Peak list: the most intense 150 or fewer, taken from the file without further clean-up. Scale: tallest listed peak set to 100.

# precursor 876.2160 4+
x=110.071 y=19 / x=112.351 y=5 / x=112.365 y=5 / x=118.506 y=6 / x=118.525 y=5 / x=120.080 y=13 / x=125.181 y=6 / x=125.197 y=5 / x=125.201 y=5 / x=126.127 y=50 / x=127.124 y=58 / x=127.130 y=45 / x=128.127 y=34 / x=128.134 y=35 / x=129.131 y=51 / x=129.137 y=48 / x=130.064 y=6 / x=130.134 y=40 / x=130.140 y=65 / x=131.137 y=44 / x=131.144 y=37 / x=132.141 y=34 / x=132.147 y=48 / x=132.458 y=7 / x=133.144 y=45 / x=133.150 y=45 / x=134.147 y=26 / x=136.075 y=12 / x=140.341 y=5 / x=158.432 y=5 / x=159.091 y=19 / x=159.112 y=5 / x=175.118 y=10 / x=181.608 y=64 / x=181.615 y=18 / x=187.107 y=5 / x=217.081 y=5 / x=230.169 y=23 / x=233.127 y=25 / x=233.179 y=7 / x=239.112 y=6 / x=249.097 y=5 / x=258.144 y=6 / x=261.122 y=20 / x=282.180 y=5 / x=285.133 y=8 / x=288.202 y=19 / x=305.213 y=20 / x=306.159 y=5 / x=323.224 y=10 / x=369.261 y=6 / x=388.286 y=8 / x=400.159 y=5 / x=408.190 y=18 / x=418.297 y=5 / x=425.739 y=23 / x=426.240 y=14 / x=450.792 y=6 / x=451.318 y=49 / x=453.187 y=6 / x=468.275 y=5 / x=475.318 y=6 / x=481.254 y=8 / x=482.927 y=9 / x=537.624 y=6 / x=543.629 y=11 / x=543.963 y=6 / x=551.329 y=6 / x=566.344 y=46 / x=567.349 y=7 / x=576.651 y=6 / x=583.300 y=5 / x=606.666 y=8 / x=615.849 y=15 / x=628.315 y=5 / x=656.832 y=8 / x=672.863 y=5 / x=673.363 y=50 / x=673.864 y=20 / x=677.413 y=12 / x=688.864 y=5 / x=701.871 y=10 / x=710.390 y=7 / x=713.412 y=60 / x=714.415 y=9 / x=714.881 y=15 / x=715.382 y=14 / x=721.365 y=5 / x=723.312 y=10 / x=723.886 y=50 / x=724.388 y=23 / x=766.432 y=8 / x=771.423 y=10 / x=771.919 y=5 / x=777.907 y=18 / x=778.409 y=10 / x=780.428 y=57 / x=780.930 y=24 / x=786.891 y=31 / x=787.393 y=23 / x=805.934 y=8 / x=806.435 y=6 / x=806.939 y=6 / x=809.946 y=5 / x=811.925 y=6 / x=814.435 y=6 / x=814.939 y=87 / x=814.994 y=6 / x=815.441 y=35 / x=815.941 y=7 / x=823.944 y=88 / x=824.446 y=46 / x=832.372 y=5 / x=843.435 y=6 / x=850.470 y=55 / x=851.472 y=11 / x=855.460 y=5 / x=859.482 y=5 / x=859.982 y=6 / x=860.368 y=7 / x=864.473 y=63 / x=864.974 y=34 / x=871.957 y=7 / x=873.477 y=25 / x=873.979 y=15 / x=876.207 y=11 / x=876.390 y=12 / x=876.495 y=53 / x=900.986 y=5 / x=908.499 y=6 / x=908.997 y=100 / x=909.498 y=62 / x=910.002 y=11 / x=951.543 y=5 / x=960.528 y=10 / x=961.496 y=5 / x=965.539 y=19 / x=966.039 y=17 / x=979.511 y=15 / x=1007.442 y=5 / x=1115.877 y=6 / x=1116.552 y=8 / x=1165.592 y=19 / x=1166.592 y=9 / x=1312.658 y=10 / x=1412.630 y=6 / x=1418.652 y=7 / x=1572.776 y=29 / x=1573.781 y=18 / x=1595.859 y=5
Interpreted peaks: 451.318: y1 +K[TMTpro] | 566.344: y2 +D | 713.412: y3 +F | 850.470: y4 +H | 425.739: y4++ | 979.511: y5 +E | 1165.592: y6 +W | 583.300: y6++ | 1312.658: y7 +F | 656.832: y7++ | 1572.776: y9 +PY | 786.891: y9++ | 843.435: y10++ +L | 369.261: b1++ +[TMTpro]-K[TMTpro] | 450.792: b2++ +Y | 551.329: b4++ +SN | 615.849: b5++ +E | 673.363: b6++ +D | 723.886: b7++ +T | 780.428: b8++ +L | 823.944: b9++ +S | 873.477: b10++ +V | 908.997: b11++ +A | 965.539: b12++ +L | 961.496: y5-H2O | 481.254: y5-H2O++ | 714.881: b7-H2O++ | 771.423: b8-H2O++ | 814.939: b9-H2O++ | 864.473: b10-H2O++ | 871.957: precursor-NH3++++ | 159.112: internal SV-CO | 187.107: internal SV | 217.081: internal DT | 233.127: internal PY-CO | 258.144: internal SVA | 261.122: internal PY | 282.180: internal ALP | 285.133: internal HF | 400.159: internal HFD | 408.190: internal PYF | 453.187: internal WEH | 723.312: internal PYFWE | 860.368: internal PYFWEH | 110.071: immonium H | 120.080: immonium F | 136.075: immonium Y | 159.091: immonium W | 305.213: cleaved tag | 126.127: reporter ion | 127.124: reporter ion | 127.130: reporter ion | 128.127: reporter ion | 128.134: reporter ion | 129.131: reporter ion | 129.137: reporter ion | 130.134: reporter ion | 130.140: reporter ion | 131.137: reporter ion | 131.144: reporter ion | 132.141: reporter ion | 132.147: reporter ion | 133.144: reporter ion | 133.150: reporter ion | 134.147: reporter ion | 426.240: y4++ isotope | 567.349: y2 isotope | 673.864: b6++ isotope | 714.415: y3 isotope | 715.382: b7-H2O++ isotope | 724.388: b7++ isotope | 771.919: b8-H2O++ isotope | 780.930: b8++ isotope | 787.393: y9++ isotope | 815.441: b9-H2O++ isotope | 815.941: b9-H2O++ 2nd isotope | 824.446: b9++ isotope | 851.472: y4 isotope | 864.974: b10-H2O++ isotope | 873.979: b10++ isotope | 909.498: b11++ isotope | 910.002: b11++ 2nd isotope | 966.039: b12++ isotope | 1166.592: y6 isotope | 1573.781: y9 isotope
Hits:
1) [TMTpro]-K[TMTpro]YSNEDTLSVALPYFWEHFDK[TMTpro] - 0.99
Chemical formula: C146[13C]21H244N30[15N]6O45
Calculated mass: 3500.8438 Da
Mass error: -2.5 ppm
Intensity explained: 80%
Source protein: Elongation factor 1-gamma (EEF1G, P26641)
Species: Homo sapiens
Neutral mass: 3500.835 Da
Order taken from the database: S3-N4, P13-Y14

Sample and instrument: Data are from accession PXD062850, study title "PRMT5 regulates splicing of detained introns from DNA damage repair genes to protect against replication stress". Sample from Homo sapiens. Protease: trypsin. Setup: Orbitrap Eclipse, HCD.